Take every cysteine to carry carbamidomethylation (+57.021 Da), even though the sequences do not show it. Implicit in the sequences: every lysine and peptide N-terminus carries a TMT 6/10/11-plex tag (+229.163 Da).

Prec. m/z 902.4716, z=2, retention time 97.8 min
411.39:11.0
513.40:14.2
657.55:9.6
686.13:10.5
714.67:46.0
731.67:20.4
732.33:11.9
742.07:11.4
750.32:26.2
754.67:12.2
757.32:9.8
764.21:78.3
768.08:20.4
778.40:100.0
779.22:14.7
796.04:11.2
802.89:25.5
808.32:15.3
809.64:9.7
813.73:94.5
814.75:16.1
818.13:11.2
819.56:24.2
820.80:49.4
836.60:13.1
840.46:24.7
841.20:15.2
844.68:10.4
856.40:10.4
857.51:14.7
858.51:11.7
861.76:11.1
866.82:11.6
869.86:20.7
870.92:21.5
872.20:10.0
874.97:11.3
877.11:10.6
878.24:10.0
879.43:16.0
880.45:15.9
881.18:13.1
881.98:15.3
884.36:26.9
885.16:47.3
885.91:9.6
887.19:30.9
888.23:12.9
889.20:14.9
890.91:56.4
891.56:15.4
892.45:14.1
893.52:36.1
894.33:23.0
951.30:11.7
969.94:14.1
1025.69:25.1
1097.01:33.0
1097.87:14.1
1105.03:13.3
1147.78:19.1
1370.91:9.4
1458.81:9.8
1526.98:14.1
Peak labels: 657.55 [b4]; 714.67 [b11^2]; 764.21 [b12^2]; 813.73 [b5]; 814.75 [b5+i]; 893.52 [precursor-18^2]; 1025.69 [b7]; 1147.78 [y10]; 1370.91 [b10]; 1458.81 [y13-17]; 1526.98 [b12]
Peptide call: VQAERPDTMLGVVC
How sure: 95%
Other candidates: none found
Modified residues: only the fixed ones; Error: +3.6 ppm; Intensity explained: 26%; Backbone bonds with an ion: 6 of 13; Source protein: Acetyl-CoA carboxylase 1 (Acaca, Q5SWU9); Residues: 620-633; Neutral mass: 1802.929 Da; Order taken from the database: V1-E4, P6-D7, T8-L10, V13-C14

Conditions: Biological source: Mus musculus. Experimental condition: strain: CL4 TCR transgenic BALB/c; material: CD8+ cytotoxic T cells; medium: IL-2 medium; extract: streptavidin pull-down of APEX2 biotinylated proteins. Digestion of the proteins employed trypsin. MS instrument: Orbitrap Fusion | fragmentation: CID. The fragment scans are low resolution (about ±0.5 m/z).